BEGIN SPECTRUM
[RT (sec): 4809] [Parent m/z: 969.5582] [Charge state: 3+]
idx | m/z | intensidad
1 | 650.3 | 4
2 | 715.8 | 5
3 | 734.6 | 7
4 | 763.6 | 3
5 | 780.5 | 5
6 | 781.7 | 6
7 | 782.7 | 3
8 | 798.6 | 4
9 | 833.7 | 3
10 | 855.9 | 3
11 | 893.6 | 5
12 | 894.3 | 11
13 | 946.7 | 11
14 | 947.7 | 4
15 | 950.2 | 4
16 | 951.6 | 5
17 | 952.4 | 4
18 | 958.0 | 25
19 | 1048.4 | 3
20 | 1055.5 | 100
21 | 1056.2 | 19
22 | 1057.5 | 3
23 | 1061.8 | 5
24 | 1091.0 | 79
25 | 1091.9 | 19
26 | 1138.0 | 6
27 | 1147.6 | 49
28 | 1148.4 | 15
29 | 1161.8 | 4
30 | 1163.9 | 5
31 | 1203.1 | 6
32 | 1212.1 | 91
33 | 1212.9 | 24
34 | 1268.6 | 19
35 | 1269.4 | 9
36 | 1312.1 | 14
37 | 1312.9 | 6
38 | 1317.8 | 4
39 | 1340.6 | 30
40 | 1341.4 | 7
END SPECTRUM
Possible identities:
1. LNGSIELAPLIGLADRIVDIVSTGQTLK | 99%
Modified residues: none
Elemental formula: C129H224N34O41
Calculated mass: 2905.6488 Da
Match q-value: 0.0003
From protein: ATP phosphoribosyltransferase (hisG, O34520)
Location: 138-165
Organism: Bacillus subtilis
Neutral mass: 2905.653 Da
Marked peaks: 715.8 y13(2+), 734.6 y7, 780.5 b8-18, 798.6 b8, 833.7 y8, 893.6 y17(2+), 946.7 y9, 947.7 y9 13C, 950.2 y18(2+), 1055.5 y20(2+), 1061.8 y10, 1091.0 y21(2+), 1147.6 y22(2+), 1161.8 b12-17, 1212.1 y23(2+), 1268.6 y24(2+), 1312.1 y25(2+), 1340.6 y26(2+)

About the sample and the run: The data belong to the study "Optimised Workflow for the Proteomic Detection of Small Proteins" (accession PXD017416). Organism: Bacillus subtilis subsp. subtilis str. 168. The sample: strain: 168 trp+; material: cells (intracellular proteins); extract: Lys-C digest; method: LTQ Orbitrap Elite, CID. Method used for fragmentation: CID. The fragment scans are low resolution (about ±0.5 m/z).